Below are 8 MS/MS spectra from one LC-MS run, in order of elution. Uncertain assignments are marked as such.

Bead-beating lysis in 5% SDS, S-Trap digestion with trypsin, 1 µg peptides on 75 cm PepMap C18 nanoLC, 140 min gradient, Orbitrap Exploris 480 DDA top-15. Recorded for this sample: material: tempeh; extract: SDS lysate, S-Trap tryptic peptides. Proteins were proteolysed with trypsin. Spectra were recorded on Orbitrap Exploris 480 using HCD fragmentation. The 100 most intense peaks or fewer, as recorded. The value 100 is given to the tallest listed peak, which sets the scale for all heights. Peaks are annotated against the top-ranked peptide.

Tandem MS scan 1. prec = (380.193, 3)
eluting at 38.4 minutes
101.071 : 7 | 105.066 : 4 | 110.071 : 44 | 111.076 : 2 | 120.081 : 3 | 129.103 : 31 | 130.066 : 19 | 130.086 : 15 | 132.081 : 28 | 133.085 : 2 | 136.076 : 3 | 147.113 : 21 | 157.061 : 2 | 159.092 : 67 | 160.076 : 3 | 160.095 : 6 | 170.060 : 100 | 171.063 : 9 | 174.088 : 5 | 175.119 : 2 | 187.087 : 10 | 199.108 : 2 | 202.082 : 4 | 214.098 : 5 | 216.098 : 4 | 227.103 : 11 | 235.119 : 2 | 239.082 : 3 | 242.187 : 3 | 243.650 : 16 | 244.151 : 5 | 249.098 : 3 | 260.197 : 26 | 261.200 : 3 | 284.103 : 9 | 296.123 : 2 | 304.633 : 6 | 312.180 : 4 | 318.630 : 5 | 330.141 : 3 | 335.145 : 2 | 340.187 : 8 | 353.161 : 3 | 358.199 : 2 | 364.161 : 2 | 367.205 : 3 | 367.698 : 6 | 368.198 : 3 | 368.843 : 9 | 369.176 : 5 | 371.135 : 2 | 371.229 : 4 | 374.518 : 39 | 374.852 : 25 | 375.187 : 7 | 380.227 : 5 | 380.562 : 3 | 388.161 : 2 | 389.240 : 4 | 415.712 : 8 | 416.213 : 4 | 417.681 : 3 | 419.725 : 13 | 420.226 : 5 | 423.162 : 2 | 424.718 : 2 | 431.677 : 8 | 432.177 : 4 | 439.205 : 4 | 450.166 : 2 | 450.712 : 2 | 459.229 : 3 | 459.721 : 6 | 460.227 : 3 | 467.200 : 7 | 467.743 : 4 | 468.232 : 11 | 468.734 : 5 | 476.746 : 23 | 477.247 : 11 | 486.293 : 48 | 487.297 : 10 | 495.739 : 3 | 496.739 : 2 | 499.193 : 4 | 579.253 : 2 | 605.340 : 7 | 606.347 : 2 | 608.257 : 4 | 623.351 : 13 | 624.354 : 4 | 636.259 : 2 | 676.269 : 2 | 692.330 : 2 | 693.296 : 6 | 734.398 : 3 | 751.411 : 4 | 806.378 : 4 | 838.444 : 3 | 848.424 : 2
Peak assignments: 101.071: imm. Q | 110.071: imm. H | 111.076: imm. H isotope | 129.103: y_1-H2O | 130.086: y_1-NH3 | 147.113: y_1 | 159.092: imm. W | 160.095: imm. W isotope | 174.088: int NS-CO | 199.108: int PE-CO | 202.082: int NS | 216.098: int SQ | 227.103: int PE | 235.119: int HP | 242.187: y_2-H2O | 243.650: y_4^2+ | 244.151: y_4^2+ isotope | 260.197: y_2 | 261.200: y_2 isotope | 284.103: b_2-NH3 | 312.180: y_5^2+ | 318.630: b_5-NH3^2+ | 330.141: int NSQ | 340.187: int PEL | 364.161: int HPE | 367.205: y_6-H2O^2+ | 367.698: y_6-NH3^2+ | 368.198: y_6-NH3^2+ isotope | 371.135: b_3-NH3 | 371.229: y_3-H2O | 374.518: precursor-NH3^3+ | 374.852: precursor-NH3^3+ isotope | 375.187: precursor-NH3^3+ 2nd isotope | 388.161: b_3 | 389.240: y_3 | 419.725: y_7^2+ | 420.226: y_7^2+ isotope | 431.677: b_7-NH3^2+ | 432.177: b_7-NH3^2+ isotope | 467.200: int NSQH | 467.743: y_8-H2O^2+ | 468.232: y_8-NH3^2+ | 468.734: y_8-NH3^2+ isotope | 476.746: y_8^2+ | 477.247: int HPEL | 486.293: y_4 | 487.297: y_4 isotope | 499.193: b_4-NH3 | 605.340: y_5-H2O | 606.347: y_5-H2O isotope | 623.351: y_5 | 624.354: y_5 isotope | 636.259: b_5-NH3 | 751.411: y_6 | 838.444: y_7
Match: WNSQHPELK - 99%

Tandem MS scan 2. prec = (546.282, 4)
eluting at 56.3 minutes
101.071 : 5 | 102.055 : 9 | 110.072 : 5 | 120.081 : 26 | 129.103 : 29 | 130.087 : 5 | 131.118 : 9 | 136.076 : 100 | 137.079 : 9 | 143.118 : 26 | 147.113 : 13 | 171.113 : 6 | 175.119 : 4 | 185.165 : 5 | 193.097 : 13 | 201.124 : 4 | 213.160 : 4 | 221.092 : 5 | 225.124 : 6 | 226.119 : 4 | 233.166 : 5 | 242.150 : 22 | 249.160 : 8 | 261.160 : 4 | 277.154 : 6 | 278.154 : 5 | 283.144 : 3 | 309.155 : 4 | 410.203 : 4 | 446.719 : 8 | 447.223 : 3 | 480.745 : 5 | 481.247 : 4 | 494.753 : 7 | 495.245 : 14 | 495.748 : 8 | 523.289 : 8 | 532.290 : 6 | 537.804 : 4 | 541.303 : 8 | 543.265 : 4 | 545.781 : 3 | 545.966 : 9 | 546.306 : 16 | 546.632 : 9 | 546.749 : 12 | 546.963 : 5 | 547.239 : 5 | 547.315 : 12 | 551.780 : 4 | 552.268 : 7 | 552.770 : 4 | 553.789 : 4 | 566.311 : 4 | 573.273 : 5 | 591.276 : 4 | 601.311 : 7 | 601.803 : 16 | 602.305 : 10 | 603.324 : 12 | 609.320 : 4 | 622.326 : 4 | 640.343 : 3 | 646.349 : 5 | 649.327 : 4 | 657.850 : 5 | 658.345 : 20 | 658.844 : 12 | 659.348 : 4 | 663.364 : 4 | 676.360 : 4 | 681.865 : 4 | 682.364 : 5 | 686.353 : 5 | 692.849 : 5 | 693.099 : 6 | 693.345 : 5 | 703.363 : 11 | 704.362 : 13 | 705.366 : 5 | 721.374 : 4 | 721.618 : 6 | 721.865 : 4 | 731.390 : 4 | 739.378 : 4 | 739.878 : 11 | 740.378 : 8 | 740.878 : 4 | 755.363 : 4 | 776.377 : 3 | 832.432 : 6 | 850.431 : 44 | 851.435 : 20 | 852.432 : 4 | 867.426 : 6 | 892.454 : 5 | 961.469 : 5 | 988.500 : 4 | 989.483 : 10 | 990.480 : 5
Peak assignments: 101.071: imm. Q | 110.072: imm. H | 129.103: y_1-H2O | 130.087: y_1-NH3 | 136.076: imm. Y | 137.079: imm. Y isotope | 147.113: y_1 | 226.119: int PAG | 446.719: y_7^2+ | 447.223: y_7^2+ isotope | 495.245: y_8^2+ | 495.748: y_8^2+ isotope | 523.289: b_6-H2O | 541.303: b_6 | 543.265: y_9-H2O^2+ | 552.268: y_9^2+ | 552.770: y_9^2+ isotope | 591.276: int PAGTTY | 601.803: y_10^2+ | 602.305: y_10^2+ isotope | 640.343: y_5 | 658.345: y_11^2+ | 658.844: y_11^2+ isotope | 659.348: y_11^2+ 2nd isotope | 686.353: b_7-H2O | 704.362: b_7 | 705.366: b_7 isotope | 739.878: y_12^2+ | 740.378: y_12^2+ isotope | 740.878: y_12^2+ 2nd isotope | 755.363: y_6 | 867.426: b_8 | 989.483: y_8 | 990.480: y_8 isotope
Match: IPAGTTYYLVNPHDHQN(deam)LK - 55%; alternatively IPAGTTYYLVNPHDHQ(deam)NLK - 40%
The doubt is over which residue is modified.

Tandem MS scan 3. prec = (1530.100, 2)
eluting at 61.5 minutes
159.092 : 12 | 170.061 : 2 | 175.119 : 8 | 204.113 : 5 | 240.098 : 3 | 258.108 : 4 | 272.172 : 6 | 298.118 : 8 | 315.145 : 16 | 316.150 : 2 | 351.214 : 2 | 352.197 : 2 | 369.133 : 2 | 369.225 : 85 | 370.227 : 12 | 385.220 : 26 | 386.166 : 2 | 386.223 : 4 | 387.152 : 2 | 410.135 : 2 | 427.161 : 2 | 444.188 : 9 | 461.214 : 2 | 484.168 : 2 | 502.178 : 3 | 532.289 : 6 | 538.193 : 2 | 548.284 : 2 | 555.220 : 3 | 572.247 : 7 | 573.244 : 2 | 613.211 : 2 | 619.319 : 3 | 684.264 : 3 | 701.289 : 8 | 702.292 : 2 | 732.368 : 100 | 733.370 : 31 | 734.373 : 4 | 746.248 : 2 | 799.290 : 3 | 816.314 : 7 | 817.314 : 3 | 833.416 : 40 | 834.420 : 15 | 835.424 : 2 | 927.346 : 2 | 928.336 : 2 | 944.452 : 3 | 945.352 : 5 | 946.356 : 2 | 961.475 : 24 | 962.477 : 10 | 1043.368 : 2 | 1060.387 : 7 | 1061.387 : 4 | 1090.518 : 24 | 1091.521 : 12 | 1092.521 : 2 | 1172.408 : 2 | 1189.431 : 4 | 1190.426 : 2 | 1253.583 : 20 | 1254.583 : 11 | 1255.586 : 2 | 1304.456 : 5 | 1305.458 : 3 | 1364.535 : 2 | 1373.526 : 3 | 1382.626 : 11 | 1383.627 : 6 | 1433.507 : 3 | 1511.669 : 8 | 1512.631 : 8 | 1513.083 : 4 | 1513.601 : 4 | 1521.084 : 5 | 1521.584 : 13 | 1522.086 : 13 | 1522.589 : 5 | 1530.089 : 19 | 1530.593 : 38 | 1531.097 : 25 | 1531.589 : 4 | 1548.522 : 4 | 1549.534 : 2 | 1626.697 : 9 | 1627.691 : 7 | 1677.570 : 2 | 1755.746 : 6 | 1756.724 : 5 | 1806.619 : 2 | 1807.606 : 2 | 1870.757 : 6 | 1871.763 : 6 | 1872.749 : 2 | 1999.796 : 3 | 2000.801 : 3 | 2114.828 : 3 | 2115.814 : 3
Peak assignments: 159.092: imm. W | 175.119: y_1 | 240.098: int QE-H2O | 258.108: int QE | 272.172: y_2 | 298.118: b_2-NH3 | 315.145: b_2 | 316.150: b_2 isotope | 351.214: y_3-H2O | 352.197: y_3-NH3 | 369.225: y_3 | 370.227: y_3 isotope | 386.166: int QEQ | 387.152: int EQE | 427.161: b_3-NH3 | 444.188: b_3 | 502.178: int EQED | 532.289: y_4 | 555.220: b_4-NH3 | 572.247: b_4 | 619.319: y_5 | 684.264: b_5-NH3 | 701.289: b_5 | 702.292: b_5 isotope | 732.368: y_6 | 733.370: y_6 isotope | 734.373: y_6 2nd isotope | 799.290: b_6-NH3 | 816.314: b_6 | 817.314: b_6 isotope | 833.416: y_7 | 834.420: y_7 isotope | 835.424: y_7 2nd isotope | 927.346: b_7-H2O | 928.336: b_7-NH3 | 944.452: y_8-NH3 | 945.352: b_7 | 946.356: b_7 isotope | 961.475: y_8 | 962.477: y_8 isotope | 1043.368: b_8-NH3 | 1060.387: b_8 | 1061.387: b_8 isotope | 1090.518: y_9 | 1091.521: y_9 isotope | 1092.521: y_9 2nd isotope | 1172.408: b_9-NH3 | 1189.431: b_9 | 1190.426: b_9 isotope | 1253.583: y_10 | 1254.583: y_10 isotope | 1255.586: y_10 2nd isotope | 1304.456: b_10 | 1305.458: b_10 isotope | 1382.626: y_11 | 1383.627: y_11 isotope | 1433.507: b_11 | 1511.669: y_12 | 1521.084: precursor-H2O^2+ | 1521.584: precursor-NH3^2+ | 1522.086: precursor-NH3^2+ isotope | 1522.589: precursor-NH3^2+ 2nd isotope | 1530.089: precursor^2+ | 1530.593: precursor^2+ isotope | 1531.097: precursor^2+ 2nd isotope | 1531.589: precursor^2+ 3rd isotope | 1548.522: b_12 | 1549.534: b_12 isotope | 1626.697: y_13 | 1627.691: y_13 isotope | 1677.570: b_13 | 1755.746: y_14 | 1806.619: b_14 | 1870.757: y_15 | 1871.763: y_15 isotope | 1999.796: y_16 | 2000.801: y_16 isotope | 2114.828: y_17 | 2115.814: y_17 isotope
Match: WQEQEDEDEDEDEEYEQTP(ox)SYPPR - 75%

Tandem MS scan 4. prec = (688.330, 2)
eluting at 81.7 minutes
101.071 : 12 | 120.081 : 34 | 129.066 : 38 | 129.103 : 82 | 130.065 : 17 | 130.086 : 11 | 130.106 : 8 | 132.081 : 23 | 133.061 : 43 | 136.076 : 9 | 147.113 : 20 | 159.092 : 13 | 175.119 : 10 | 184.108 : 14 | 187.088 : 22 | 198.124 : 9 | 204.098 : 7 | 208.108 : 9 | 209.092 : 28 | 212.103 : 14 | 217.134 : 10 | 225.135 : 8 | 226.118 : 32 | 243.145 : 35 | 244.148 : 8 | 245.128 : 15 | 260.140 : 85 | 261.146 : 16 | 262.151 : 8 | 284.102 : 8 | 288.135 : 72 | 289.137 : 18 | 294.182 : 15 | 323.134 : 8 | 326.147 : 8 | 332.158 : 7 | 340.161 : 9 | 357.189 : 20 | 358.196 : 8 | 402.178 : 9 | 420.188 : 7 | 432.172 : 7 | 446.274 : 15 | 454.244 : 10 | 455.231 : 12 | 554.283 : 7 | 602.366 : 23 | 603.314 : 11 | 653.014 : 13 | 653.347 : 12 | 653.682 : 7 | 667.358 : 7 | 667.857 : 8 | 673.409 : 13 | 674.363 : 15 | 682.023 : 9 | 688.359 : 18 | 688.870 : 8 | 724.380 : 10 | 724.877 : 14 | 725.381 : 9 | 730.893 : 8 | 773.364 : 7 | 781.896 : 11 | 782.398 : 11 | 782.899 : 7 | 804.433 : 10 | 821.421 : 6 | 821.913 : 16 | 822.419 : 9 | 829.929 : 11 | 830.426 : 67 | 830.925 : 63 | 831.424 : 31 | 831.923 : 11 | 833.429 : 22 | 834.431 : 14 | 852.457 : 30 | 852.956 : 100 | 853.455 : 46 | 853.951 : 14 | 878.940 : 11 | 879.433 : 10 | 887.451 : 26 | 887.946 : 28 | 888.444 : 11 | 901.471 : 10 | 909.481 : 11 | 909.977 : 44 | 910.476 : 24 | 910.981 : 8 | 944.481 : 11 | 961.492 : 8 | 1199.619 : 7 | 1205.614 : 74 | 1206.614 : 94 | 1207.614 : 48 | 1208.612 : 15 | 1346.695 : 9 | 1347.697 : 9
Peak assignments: 133.061: y_1 | 204.098: y_2 | 332.158: y_4 | 432.172: b_4 | 603.314: y_7 | 773.364: b_7 | 830.426: y_9-NH3 | 831.424: y_9-NH3 isotope | 944.481: y_10
Match: TNDTPMIGTLAGAN - 85%

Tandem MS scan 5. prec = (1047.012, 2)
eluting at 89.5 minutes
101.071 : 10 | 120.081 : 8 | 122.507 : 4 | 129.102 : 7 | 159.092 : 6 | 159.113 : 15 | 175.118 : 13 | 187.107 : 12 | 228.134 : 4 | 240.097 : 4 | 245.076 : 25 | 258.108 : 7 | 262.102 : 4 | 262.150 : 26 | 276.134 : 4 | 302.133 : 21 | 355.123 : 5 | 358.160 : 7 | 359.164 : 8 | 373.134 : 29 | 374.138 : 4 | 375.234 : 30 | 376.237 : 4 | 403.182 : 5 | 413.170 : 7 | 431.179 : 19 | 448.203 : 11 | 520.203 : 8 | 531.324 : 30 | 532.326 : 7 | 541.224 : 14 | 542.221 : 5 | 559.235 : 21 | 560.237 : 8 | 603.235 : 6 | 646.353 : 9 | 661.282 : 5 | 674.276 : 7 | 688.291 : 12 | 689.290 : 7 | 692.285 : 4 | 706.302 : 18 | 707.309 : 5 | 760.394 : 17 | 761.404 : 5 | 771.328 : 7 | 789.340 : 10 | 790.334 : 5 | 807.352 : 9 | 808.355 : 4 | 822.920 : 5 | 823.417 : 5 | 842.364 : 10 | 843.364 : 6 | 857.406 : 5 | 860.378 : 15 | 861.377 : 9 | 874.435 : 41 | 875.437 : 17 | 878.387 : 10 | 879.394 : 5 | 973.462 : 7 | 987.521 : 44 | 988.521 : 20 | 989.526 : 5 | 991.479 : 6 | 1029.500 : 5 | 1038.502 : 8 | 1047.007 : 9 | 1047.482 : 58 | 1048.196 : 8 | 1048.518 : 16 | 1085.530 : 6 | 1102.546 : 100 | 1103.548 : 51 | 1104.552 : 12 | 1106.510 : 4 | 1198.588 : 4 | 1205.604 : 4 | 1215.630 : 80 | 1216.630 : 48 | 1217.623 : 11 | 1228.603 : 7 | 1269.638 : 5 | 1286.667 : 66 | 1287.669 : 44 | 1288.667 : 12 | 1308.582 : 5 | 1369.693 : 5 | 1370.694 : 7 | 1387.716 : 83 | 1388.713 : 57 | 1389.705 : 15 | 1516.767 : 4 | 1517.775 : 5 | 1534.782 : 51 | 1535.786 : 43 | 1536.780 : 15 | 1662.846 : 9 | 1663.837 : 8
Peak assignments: none made
Match: unassigned

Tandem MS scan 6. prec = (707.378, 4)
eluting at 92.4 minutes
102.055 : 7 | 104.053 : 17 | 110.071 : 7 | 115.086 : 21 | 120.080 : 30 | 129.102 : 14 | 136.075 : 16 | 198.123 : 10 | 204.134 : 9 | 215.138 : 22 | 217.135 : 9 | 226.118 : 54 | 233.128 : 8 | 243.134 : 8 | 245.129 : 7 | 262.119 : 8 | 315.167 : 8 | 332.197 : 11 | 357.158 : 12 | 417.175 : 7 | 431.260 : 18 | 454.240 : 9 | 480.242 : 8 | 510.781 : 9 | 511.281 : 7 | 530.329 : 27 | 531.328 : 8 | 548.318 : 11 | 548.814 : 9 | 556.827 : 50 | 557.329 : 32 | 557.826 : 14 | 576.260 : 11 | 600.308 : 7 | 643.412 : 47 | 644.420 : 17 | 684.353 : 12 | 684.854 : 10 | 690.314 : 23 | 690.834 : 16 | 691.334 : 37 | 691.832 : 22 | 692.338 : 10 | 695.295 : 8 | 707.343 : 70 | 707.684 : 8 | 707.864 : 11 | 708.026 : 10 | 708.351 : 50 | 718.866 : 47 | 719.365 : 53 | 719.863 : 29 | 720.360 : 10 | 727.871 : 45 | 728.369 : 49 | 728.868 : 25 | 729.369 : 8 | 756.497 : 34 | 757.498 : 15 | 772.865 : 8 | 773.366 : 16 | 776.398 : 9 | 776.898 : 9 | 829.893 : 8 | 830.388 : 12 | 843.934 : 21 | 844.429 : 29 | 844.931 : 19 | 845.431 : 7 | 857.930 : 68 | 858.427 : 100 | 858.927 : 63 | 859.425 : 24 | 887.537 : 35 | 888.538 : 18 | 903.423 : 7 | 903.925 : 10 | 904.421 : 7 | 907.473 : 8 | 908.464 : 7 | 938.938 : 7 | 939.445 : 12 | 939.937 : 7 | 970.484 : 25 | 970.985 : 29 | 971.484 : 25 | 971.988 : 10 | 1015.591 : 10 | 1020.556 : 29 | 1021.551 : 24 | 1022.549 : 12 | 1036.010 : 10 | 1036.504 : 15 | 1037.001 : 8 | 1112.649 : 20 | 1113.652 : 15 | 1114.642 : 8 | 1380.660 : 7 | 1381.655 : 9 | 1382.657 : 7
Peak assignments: 104.053: imm. M | 110.071: imm. H | 129.102: y_1-H2O | 136.075: imm. Y | 198.123: int PQ-CO | 204.134: y_2 | 215.138: b_2 | 217.135: int MI-CO | 226.118: int PQ | 245.129: int MI | 315.167: y_3-NH3 | 357.158: int PQM | 431.260: y_4 | 454.240: b_8^2+ | 510.781: b_9^2+ | 511.281: b_9^2+ isotope | 530.329: y_5 | 531.328: y_5 isotope | 548.318: y_10-NH3^2+ | 556.827: y_10^2+ | 557.329: y_10^2+ isotope | 557.826: y_10^2+ 2nd isotope | 600.308: b_5 | 643.412: y_6 | 644.420: y_6 isotope | 684.353: b_12^2+ | 684.854: b_12^2+ isotope | 718.866: b_13-H2O^2+ | 719.365: b_13-NH3^2+ | 719.863: b_13-NH3^2+ isotope | 720.360: b_13-NH3^2+ 2nd isotope | 727.871: b_13^2+ | 728.369: b_13^2+ isotope | 728.868: b_13^2+ 2nd isotope | 729.369: b_13^2+ 3rd isotope | 756.497: y_7 | 757.498: y_7 isotope | 776.398: b_14^2+ | 776.898: b_14^2+ isotope | 857.930: b_15^2+ | 858.427: b_15^2+ isotope | 858.927: b_15^2+ 2nd isotope | 859.425: b_15^2+ 3rd isotope | 887.537: y_8 | 888.538: y_8 isotope | 907.473: b_8 | 970.484: b_17^2+ | 970.985: b_17^2+ isotope | 971.484: b_17^2+ 2nd isotope | 971.988: b_17^2+ 3rd isotope | 1015.591: y_9 | 1020.556: b_9 | 1021.551: b_9 isotope | 1022.549: b_9 2nd isotope | 1036.010: b_18^2+ | 1036.504: b_18^2+ isotope | 1037.001: b_18^2+ 2nd isotope | 1112.649: y_10 | 1113.652: y_10 isotope
Match: TLNRN(deam)GLHLPSYSPYPQMIIVVQGK - 85%; alternatively TLN(deam)RNGLHLPSYSPYPQMIIVVQGK - 10%
The doubt is over which residue is modified.

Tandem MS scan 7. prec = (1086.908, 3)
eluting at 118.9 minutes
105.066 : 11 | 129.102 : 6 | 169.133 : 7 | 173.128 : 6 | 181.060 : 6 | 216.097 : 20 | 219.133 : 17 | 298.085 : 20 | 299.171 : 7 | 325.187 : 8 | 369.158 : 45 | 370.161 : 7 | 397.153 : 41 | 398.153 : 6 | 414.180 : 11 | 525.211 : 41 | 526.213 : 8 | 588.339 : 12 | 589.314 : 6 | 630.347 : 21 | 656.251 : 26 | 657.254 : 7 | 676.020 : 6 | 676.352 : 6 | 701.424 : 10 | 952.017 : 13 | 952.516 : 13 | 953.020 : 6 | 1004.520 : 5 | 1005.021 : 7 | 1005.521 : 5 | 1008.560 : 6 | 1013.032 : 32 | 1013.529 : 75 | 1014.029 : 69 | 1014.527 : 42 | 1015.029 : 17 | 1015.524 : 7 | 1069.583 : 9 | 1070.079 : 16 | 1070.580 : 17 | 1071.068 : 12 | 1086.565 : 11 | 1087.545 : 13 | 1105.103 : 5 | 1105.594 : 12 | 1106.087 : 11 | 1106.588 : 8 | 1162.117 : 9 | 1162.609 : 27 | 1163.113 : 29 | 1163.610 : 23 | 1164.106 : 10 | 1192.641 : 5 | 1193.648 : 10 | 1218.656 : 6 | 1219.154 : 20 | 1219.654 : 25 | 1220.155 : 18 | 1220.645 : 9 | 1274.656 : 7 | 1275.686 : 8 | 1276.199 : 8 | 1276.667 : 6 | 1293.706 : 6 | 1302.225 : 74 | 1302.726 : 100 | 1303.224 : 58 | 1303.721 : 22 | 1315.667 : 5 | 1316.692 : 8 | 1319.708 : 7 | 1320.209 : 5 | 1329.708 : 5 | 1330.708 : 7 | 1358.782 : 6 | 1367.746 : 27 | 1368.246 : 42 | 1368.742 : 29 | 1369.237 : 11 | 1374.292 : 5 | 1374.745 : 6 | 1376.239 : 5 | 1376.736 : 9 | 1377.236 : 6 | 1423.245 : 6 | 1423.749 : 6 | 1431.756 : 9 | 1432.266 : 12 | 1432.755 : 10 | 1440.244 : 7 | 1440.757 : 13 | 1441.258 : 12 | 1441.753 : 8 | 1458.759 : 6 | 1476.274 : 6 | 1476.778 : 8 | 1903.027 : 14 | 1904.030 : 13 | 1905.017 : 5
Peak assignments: 219.133: y_2 | 298.085: b_3 | 325.187: int PVQ | 369.158: a_4 | 370.161: a_4 isotope | 397.153: b_4 | 398.153: b_4 isotope | 525.211: b_5 | 526.213: b_5 isotope | 588.339: int PYTLL | 630.347: y_6 | 656.251: b_6 | 657.254: b_6 isotope | 701.424: int PYTLLL | 952.017: y_18^2+ | 952.516: y_18^2+ isotope | 953.020: y_18^2+ 2nd isotope | 1008.560: y_19^2+ | 1293.706: y_24-NH3^2+ | 1302.225: y_24^2+ | 1302.726: y_24^2+ isotope | 1303.224: y_24^2+ 2nd isotope | 1303.721: y_24^2+ 3rd isotope | 1367.746: y_25^2+ | 1368.246: y_25^2+ isotope | 1368.742: y_25^2+ 2nd isotope | 1369.237: y_25^2+ 3rd isotope | 1903.027: y_18 | 1904.030: y_18 isotope | 1905.017: y_18 2nd isotope
Match: C(pyrocam)GPVQMPYTLLLPSSKEGLTFRGIPNSISI - 40%

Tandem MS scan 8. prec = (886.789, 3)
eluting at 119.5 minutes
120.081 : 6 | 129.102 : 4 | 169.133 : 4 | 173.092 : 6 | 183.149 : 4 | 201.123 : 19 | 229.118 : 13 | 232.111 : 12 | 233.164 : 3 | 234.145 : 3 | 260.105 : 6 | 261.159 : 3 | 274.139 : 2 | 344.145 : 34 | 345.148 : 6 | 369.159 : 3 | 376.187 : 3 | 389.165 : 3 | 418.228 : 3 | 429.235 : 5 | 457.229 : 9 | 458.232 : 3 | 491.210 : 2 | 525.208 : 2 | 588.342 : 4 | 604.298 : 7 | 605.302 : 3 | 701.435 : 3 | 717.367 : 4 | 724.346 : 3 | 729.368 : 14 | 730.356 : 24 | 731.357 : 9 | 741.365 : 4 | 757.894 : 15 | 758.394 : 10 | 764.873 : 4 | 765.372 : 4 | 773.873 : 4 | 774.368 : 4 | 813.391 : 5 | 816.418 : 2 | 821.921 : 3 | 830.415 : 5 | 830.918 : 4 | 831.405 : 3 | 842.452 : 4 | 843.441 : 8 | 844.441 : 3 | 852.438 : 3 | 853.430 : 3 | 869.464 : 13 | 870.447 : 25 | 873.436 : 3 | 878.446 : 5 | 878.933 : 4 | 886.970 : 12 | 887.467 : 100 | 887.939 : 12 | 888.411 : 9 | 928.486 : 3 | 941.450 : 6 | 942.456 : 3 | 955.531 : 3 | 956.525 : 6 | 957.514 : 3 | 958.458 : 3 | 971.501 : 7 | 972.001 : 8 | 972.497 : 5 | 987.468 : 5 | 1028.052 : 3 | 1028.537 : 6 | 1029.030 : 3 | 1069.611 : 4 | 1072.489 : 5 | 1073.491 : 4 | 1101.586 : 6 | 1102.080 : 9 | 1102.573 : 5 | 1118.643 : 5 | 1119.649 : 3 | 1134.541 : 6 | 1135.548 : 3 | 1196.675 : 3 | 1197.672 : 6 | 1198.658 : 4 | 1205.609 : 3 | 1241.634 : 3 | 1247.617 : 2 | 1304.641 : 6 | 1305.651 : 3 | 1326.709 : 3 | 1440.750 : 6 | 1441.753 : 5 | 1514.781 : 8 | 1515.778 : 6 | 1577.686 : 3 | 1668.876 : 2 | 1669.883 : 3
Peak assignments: 120.081: imm. F | 129.102: y_1-H2O | 201.123: a_2 | 229.118: b_2 | 234.145: y_2 | 274.139: int SSV | 344.145: b_3 | 345.148: b_3 isotope | 376.187: int DIF | 389.165: int SSVD | 429.235: a_4 | 457.229: b_4 | 458.232: b_4 isotope | 604.298: b_5 | 605.302: b_5 isotope | 730.356: y_6 | 731.357: y_6 isotope | 843.441: y_7 | 844.441: y_7 isotope | 873.436: b_8-H2O | 956.525: y_8 | 971.501: y_18^2+ | 972.001: y_18^2+ isotope | 972.497: y_18^2+ 2nd isotope | 1028.052: y_19^2+ | 1069.611: y_9 | 1101.586: y_20^2+ | 1102.080: y_20^2+ isotope | 1102.573: y_20^2+ 2nd isotope | 1197.672: y_11 | 1247.617: b_23-H2O^2+ | 1326.709: y_12 | 1440.750: y_13 | 1441.753: y_13 isotope | 1668.876: y_15 | 1669.883: y_15 isotope
Match: DLDIFLSSVDINEGALLLPHFN(deam)SK - 95%